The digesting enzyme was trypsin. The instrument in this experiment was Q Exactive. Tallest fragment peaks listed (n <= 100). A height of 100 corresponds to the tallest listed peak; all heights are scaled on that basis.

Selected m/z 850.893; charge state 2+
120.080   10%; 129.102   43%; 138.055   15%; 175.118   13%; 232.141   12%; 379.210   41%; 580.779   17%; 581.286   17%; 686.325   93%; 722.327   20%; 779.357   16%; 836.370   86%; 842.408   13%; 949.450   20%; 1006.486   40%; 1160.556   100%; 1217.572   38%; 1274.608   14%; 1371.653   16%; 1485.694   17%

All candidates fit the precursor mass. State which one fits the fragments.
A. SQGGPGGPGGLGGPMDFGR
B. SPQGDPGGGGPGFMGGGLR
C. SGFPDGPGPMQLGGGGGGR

A, namely SQGGPGGPGGLGGPMDFGR.

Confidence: 0.99
What each peak is: 120.080 = F immonium | 175.118 = y1 | 232.141 = y2 | 379.210 = y3 | 580.779 = y12²⁺ | 581.286 = y12²⁺ M+1 | 686.325 = y15²⁺ | 722.327 = y6 | 779.357 = y7 | 836.370 = y8 | 949.450 = y9 | 1006.486 = y10 | 1160.556 = y12 | 1217.572 = y13 | 1274.608 = y14 | 1371.653 = y15 | 1485.694 = y17